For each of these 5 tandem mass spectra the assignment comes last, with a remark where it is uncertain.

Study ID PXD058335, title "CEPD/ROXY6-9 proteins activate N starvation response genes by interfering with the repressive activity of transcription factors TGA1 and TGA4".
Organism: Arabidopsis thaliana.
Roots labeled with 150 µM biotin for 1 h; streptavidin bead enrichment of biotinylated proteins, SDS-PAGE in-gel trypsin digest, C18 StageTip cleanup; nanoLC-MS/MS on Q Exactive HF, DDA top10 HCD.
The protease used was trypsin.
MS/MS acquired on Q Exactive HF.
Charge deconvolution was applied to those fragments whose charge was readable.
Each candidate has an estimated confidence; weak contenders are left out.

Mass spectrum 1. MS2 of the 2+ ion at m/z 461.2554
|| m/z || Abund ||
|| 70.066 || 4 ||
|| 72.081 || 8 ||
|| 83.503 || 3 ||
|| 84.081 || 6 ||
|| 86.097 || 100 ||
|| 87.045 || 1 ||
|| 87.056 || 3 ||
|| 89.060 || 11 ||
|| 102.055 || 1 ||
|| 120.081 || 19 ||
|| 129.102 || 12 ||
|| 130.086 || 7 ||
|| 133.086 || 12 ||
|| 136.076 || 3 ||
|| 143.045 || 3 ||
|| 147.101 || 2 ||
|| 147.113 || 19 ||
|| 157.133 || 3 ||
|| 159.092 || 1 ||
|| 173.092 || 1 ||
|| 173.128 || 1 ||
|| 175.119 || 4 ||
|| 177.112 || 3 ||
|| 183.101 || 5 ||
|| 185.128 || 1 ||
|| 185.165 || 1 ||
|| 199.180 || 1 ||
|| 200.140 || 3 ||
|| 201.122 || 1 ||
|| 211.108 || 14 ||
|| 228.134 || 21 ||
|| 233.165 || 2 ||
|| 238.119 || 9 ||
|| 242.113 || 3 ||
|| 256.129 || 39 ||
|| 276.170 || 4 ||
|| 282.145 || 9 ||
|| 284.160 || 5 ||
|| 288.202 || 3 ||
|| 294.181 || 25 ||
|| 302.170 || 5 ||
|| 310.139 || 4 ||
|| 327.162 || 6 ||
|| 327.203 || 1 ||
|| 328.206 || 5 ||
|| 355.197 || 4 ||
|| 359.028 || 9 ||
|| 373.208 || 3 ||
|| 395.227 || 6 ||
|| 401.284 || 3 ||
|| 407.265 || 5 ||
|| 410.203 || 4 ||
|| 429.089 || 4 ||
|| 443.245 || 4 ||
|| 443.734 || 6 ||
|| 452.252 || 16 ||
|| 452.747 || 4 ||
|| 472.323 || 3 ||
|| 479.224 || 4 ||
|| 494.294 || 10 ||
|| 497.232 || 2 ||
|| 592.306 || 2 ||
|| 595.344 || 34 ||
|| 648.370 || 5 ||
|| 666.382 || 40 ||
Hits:
#1 [+27.9949]-NLATSLFK (80%)
Neutral mass: 920.496 Da
Peaks accounted for: 84.081 immonium K-17, 86.097 immonium L/I, 87.056 immonium N, 120.081 immonium F, 129.102 y1-18, 130.086 y1-17, 143.045 b1, 147.113 y1, 157.133 LA-28 internal, 173.092 AT internal, 173.128 SL-28 internal, 185.128 LA internal, 201.122 SL internal, 228.134 a2, 238.119 b2-18, 256.129 b2, 276.170 y2-18, 284.160 TSL-18 internal, 294.181 y2, 302.170 TSL internal, 310.139 b3-17, 327.162 b3, 373.208 LATS internal, 407.265 y3, 410.203 b4-18, 452.252 precursor-18^2+, 494.294 y4, 497.232 b5-18, 595.344 y5, 648.370 y6-18, 666.382 y6

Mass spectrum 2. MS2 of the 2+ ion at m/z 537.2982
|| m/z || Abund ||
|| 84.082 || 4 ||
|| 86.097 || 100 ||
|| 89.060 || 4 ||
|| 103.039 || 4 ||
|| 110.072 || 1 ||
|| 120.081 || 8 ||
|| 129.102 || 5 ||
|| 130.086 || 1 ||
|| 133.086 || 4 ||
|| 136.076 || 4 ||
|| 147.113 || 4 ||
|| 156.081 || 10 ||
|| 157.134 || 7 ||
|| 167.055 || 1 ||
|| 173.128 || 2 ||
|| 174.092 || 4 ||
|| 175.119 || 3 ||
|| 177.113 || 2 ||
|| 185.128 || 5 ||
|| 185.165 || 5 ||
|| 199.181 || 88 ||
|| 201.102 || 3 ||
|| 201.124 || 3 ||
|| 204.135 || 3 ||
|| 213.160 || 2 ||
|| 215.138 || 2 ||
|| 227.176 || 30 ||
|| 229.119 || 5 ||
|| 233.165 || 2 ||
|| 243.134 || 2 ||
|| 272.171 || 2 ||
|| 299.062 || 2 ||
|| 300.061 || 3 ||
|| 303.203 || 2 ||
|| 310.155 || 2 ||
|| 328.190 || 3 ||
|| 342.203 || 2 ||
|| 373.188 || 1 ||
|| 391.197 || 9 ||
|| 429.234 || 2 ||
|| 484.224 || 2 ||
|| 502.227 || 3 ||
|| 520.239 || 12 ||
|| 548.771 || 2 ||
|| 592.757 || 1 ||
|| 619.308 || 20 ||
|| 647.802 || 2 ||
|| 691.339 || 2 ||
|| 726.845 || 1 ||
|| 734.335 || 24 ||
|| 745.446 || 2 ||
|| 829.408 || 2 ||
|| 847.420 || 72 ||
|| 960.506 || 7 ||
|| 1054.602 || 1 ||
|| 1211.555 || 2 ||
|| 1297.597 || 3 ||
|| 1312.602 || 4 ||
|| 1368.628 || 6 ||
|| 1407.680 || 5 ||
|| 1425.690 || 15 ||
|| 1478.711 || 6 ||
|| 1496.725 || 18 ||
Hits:
#1 LILDVED[-18.0106]FK (85%)
Modifications: dehydration on D7
Neutral mass: 1072.582 Da
Peaks accounted for: 84.082 immonium K-17, 86.097 immonium L/I, 120.081 immonium F, 129.102 y1-18, 130.086 y1-17, 147.113 y1, 199.181 a2, 201.124 LD-28 internal, 227.176 b2, 229.119 LD internal, 310.155 y5^2+, 342.203 ILD internal, 373.188 y3-18, 391.197 y3, 502.227 y4-18, 520.239 y4, 619.308 y5, 734.335 y6, 829.408 y7-18, 847.420 y7, 960.506 y8

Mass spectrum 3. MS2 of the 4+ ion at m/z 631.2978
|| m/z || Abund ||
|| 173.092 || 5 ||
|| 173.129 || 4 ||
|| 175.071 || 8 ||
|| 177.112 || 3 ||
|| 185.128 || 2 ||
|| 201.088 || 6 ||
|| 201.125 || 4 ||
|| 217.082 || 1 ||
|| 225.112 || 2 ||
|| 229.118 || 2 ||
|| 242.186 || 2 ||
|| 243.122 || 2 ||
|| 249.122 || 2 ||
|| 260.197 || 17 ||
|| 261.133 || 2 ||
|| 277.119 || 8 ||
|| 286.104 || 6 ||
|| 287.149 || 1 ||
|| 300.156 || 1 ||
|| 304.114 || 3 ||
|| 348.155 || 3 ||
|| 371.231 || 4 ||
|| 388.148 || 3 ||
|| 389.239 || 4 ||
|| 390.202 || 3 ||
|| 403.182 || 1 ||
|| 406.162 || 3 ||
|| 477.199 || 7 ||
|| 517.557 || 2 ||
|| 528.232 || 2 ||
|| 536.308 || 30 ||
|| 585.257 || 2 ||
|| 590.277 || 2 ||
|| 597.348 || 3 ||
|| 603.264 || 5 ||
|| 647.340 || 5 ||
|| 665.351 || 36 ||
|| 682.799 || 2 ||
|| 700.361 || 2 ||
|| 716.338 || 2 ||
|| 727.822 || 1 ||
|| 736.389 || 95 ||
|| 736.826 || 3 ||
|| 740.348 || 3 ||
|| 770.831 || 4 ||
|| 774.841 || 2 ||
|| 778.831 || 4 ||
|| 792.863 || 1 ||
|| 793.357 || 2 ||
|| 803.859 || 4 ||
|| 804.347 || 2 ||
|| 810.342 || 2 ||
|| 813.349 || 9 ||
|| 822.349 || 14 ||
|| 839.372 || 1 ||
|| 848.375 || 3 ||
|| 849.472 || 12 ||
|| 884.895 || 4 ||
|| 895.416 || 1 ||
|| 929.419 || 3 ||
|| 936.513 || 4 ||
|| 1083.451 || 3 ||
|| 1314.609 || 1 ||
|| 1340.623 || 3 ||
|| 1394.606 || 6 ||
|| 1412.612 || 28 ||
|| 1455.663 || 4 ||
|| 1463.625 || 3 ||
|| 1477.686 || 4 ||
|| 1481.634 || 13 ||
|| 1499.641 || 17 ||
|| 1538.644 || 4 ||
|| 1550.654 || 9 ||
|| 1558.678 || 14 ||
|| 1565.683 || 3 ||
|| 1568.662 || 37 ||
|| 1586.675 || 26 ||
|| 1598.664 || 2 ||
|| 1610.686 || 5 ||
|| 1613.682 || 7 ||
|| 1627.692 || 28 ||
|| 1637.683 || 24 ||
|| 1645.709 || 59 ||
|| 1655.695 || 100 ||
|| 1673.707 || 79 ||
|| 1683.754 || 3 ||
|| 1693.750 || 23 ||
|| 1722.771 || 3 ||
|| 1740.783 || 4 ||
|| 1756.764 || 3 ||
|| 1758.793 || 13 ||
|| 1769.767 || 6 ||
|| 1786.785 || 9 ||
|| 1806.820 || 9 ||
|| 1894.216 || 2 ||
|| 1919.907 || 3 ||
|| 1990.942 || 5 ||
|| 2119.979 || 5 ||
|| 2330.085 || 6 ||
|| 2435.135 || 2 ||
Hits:
#1 SSEVEALISEITDSSSIAEFELK plus a calcium ion in place of two protons (+37.947 Da), site not determined (90%)
Neutral mass: 2521.162 Da
Peaks accounted for: 173.092 EA-28 internal, 173.129 IS-28 internal, 175.071 b2, 185.128 AL internal, 201.088 EA internal, 201.125 IS internal, 217.082 SE internal, 229.118 EV internal, 242.186 y2-18, 249.122 EF-28 internal, 260.197 y2, 277.119 EF internal, 286.104 b3-18, 300.156 VEA internal, 304.114 b3, 348.155 AEF internal, 371.231 y3-18, 388.148 EFE-18 internal, 389.239 y3, 390.202 FEL internal, 403.182 b4, 406.162 EFE internal, 477.199 AEFE internal, 536.308 y4, 585.257 b6-18, 603.264 b6, 647.340 y5-18, 665.351 y5, 682.799 y12^2+, 716.338 b7, 736.389 y6, 803.859 y14^2+, 849.472 y7, 895.416 y16-17^2+, 936.513 y8, 1394.606 b13-18, 1412.612 b13, 1477.686 y13, 1481.634 b14-18, 1499.641 b14, 1558.678 a15, 1568.662 b15-18, 1586.675 b15, 1645.709 a16, 1655.695 b16-18, 1673.707 b16, 1693.750 y15, 1758.793 a17, 1786.785 b17, 1806.820 y16, 1919.907 y17, 1990.942 y18, 2119.979 y19, 2330.085 y21-18, 2435.135 y22

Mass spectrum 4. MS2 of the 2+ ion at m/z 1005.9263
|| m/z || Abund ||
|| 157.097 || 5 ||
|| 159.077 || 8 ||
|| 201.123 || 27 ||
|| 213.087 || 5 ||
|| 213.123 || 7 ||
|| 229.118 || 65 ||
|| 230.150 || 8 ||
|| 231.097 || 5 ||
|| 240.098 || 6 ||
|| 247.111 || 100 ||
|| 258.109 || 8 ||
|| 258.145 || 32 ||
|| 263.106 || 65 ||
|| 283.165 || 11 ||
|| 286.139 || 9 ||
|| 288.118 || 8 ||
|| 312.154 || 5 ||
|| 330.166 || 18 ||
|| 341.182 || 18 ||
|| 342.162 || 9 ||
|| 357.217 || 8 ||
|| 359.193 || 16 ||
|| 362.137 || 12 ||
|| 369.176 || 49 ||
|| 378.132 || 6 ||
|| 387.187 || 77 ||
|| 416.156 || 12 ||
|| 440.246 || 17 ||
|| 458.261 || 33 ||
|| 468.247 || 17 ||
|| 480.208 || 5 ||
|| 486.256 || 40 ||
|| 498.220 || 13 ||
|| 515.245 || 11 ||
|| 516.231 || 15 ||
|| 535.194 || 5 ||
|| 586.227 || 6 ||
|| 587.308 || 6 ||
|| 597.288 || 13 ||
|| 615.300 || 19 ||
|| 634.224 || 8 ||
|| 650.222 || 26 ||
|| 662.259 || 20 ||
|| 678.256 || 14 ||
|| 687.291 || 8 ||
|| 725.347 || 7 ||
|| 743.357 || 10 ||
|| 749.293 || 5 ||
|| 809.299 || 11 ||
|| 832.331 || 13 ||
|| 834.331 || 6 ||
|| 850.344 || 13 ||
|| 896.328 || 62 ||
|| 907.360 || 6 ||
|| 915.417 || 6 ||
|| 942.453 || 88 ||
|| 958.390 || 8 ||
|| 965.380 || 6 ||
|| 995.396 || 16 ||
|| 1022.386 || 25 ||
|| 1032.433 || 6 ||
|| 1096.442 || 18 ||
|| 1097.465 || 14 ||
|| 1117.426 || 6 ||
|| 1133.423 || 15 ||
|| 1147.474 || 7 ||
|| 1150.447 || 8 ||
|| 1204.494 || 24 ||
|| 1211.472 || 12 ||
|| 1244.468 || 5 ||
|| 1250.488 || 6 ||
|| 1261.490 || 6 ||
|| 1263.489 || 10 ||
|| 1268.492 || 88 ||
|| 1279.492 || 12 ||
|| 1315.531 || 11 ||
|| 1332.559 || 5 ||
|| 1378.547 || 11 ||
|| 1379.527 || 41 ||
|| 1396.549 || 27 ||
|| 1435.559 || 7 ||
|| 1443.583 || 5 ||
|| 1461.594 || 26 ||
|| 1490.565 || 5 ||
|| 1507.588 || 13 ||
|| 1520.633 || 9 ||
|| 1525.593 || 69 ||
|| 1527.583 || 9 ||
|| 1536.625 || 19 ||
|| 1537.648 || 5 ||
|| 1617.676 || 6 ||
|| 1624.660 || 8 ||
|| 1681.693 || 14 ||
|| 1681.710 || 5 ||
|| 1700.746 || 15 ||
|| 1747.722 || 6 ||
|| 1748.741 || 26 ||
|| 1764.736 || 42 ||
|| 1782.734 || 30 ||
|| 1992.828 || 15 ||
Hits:
#1 VETGVEQGDTVSMHYDPM[+15.9949] (65%)
#2 VETGVEQGDTVSM[+15.9949]HYDPM (30%)
Same sequence; the site is what is uncertain.
Neutral mass: 2009.838 Da
Peaks accounted for (top candidate): 157.097 GV internal, 159.077 TG internal, 201.123 a2, 213.087 DP internal, 229.118 b2, 231.097 ET internal, 240.098 EQ-18 internal, 258.109 EQ internal, 258.145 TGV internal, 263.106 y2, 286.139 GVE internal, 288.118 ETG internal, 312.154 b3-18, 330.166 b3, 359.193 a4, 369.176 b4-18, 378.132 y3, 387.187 b4, 416.156 HYD internal, 458.261 a5, 468.247 b5-18, 486.256 b5, 587.308 a6, 597.288 b6-18, 615.300 b6, 678.256 y5, 725.347 b7-18, 743.357 b7, 809.299 y6, 832.331 y7-64, 896.328 y7, 995.396 y8, 1096.442 y9, 1147.474 y10-64, 1204.494 y11-64, 1211.472 y10, 1250.488 y11-18, 1268.492 y11, 1332.559 y12-64, 1378.547 y12-18, 1379.527 y12-17, 1396.549 y12, 1461.594 y13-64, 1507.588 y13-18, 1525.593 y13, 1617.676 y15-64, 1624.660 y14, 1681.693 y15, 1748.741 b16, 1782.734 y16

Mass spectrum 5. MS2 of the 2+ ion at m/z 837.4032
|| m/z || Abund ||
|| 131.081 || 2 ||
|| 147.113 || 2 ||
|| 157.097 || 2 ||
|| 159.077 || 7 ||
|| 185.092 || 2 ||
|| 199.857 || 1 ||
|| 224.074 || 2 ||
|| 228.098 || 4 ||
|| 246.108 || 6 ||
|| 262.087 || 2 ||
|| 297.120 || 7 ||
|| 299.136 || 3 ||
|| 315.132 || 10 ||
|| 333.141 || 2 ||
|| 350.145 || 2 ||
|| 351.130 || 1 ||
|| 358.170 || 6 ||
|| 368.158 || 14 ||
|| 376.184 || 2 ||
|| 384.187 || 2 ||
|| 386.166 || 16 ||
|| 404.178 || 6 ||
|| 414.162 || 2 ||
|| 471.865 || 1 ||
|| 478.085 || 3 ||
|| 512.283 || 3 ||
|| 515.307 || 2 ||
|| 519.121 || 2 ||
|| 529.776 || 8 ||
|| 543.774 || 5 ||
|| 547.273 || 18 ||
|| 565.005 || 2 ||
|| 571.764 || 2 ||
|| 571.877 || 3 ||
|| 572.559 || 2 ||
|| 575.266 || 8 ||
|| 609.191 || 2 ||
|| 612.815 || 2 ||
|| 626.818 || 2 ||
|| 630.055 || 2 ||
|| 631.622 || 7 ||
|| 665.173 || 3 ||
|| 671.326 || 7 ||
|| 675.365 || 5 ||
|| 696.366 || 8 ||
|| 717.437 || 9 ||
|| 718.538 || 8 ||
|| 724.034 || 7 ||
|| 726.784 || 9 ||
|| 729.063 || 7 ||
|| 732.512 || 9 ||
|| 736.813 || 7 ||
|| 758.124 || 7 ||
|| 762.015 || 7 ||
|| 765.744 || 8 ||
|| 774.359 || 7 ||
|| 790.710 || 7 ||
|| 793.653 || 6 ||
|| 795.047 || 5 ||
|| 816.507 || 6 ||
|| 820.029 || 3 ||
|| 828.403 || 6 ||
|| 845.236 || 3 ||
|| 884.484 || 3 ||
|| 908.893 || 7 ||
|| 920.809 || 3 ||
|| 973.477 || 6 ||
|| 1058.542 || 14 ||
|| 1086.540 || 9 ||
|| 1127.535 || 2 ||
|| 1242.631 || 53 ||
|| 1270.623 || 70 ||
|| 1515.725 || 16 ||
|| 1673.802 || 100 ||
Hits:
#1 SASSAPS[+27.9949]PSQAKPSSEK (60%)
#2 SASSAPSPS[+27.9949]QAKPSSEK (25%)
Same sequence; the site is what is uncertain.
Neutral mass: 1672.792 Da
Peaks accounted for (top candidate): 131.081 a2, 147.113 y1, 159.077 b2, 228.098 b3-18, 246.108 b3, 315.132 b4-18, 333.141 b4, 376.184 a5, 384.187 PSQA internal, 386.166 b5-18, 404.178 b5, 512.283 PSQAK internal, 529.776 y10^2+, 547.273 y5, 626.818 y12-18^2+, 671.326 y13^2+, 675.365 y6, 828.403 precursor-18^2+, 1058.542 y10, 1127.535 b12, 1270.623 y12, 1515.725 y15, 1673.802 precursor